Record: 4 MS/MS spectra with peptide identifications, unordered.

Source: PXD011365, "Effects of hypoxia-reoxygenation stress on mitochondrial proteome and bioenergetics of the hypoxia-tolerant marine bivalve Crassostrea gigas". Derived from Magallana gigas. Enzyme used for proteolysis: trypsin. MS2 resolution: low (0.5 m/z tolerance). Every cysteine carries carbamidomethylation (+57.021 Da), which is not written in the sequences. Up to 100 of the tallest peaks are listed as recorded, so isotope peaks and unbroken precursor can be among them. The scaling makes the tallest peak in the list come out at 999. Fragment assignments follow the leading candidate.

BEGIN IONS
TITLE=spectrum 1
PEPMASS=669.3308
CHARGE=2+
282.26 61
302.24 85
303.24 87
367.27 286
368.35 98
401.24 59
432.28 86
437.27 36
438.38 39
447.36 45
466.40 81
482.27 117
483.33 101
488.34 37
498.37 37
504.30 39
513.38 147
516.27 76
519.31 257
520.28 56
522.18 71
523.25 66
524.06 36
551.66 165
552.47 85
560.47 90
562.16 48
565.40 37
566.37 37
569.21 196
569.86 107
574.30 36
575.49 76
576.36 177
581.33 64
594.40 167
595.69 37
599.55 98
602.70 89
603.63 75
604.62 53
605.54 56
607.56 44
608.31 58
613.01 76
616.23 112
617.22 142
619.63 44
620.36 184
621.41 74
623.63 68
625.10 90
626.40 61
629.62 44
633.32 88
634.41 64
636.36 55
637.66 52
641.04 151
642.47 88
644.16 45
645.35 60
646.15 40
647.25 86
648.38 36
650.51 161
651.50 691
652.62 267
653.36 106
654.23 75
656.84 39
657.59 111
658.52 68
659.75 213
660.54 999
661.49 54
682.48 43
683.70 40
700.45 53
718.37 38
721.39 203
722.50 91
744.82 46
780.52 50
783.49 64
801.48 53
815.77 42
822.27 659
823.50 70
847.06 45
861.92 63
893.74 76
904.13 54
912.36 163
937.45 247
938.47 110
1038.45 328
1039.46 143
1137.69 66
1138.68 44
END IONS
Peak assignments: 282.26 b3-H2O, 303.24 y2, 401.24 b4, 432.28 y3, 488.34 a5, 498.37 b5-H2O, 516.27 b5, 519.31 y4, 520.28 y4 isotope, 569.21 y10^2+, 617.22 b6, 620.36 y5, 621.41 y5 isotope, 660.54 prec-H2O^2+, 700.45 b7-H2O, 718.37 b7, 721.39 y6, 722.50 y6 isotope, 801.48 b8-H2O, 822.27 y7, 937.45 y8, 938.47 y8 isotope, 1038.45 y9, 1039.46 y9 isotope
Match: ISVTDTTTSEQR, secure, 99%

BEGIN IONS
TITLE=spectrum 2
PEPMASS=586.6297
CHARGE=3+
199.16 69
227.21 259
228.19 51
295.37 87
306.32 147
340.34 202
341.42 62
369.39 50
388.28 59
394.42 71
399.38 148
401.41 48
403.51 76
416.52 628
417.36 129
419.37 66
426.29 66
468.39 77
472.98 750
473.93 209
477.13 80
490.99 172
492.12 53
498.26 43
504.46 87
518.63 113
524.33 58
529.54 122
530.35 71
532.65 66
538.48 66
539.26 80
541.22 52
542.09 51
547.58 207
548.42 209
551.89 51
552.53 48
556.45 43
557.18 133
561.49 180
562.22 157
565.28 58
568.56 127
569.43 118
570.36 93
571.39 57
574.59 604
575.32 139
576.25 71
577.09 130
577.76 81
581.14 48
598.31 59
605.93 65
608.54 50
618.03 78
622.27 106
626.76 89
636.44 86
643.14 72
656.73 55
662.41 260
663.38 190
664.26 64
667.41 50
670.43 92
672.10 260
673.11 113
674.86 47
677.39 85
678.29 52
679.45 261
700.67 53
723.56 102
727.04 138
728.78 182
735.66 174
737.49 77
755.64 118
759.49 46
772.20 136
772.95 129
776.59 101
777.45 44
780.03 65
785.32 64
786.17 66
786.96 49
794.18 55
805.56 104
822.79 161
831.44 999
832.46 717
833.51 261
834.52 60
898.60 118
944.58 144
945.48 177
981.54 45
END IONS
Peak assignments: 306.32 y2, 419.37 y3, 426.29 b4, 548.42 y4, 562.22 y9^2+, 636.44 b6, 670.43 b12^2+, 677.39 y5, 727.04 b13^2+, 737.49 b7, 805.56 y6
Match: SPLQPITSEQEEIMR, probable, 90%

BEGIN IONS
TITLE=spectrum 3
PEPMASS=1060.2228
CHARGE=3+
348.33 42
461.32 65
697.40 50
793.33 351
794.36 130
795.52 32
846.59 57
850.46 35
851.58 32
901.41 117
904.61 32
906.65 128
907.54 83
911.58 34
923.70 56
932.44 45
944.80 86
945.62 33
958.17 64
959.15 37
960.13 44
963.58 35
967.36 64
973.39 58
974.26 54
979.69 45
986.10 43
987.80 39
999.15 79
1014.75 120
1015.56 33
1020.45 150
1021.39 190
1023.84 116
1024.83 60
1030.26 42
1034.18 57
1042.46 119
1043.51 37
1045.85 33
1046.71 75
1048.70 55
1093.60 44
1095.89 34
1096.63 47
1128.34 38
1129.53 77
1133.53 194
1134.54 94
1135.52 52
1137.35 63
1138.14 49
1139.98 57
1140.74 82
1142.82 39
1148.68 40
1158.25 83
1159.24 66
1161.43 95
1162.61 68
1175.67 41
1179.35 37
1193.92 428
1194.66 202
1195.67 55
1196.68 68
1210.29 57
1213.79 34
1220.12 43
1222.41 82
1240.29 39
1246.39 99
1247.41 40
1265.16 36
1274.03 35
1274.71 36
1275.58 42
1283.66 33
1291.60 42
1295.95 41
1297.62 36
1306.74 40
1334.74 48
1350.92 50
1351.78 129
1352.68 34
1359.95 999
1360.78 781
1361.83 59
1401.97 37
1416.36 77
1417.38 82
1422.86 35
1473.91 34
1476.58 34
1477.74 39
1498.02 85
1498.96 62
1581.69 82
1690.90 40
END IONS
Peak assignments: 461.32 b4, 793.33 y7, 794.36 y7 isotope, 901.41 b8, 944.80 y25^3+, 1014.75 b18-H2O^2+, 1020.45 y9, 1023.84 b18^2+, 1133.53 y10, 1134.54 y10 isotope, 1193.92 b21^2+, 1306.74 b23^2+, 1359.95 y24^2+, 1416.36 y25^2+, 1422.86 b25^2+, 1498.02 y26^2+
Match: ALYLPETLSTEEQLKESIINLPETMTSK, secure, 99%

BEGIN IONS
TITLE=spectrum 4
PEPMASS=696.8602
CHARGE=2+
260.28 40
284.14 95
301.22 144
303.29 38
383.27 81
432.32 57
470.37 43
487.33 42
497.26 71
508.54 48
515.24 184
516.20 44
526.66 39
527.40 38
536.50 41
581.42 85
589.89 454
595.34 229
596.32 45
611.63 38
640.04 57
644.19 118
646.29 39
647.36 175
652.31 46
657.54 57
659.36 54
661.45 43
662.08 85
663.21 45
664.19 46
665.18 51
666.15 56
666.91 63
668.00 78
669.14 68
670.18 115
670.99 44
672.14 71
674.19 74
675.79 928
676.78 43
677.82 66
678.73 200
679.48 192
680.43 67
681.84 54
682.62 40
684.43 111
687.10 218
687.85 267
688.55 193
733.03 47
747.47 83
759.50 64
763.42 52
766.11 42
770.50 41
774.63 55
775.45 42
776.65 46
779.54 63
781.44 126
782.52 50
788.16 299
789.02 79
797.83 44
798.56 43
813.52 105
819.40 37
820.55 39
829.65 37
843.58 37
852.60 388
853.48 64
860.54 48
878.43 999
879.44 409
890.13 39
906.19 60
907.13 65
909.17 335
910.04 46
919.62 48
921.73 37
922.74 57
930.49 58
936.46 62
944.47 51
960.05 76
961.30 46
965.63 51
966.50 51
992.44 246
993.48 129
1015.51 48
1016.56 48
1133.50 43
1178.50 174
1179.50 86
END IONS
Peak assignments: 260.28 y2, 383.27 b3-H2O, 432.32 y4, 487.33 a4, 497.26 b4-H2O, 515.24 b4, 516.20 b4 isotope, 589.89 y10^2+, 595.34 y5 or b5-NH3, 687.85 prec-H2O^2+, 763.42 y7-H2O, 781.44 y7, 782.52 y7 isotope, 878.43 y8, 879.44 y8 isotope, 944.47 b8-NH3, 992.44 y9, 993.48 y9 isotope, 1133.50 b10, 1178.50 y10, 1179.50 y10 isotope
Match: LTWNPSVYGDIK, secure, 99%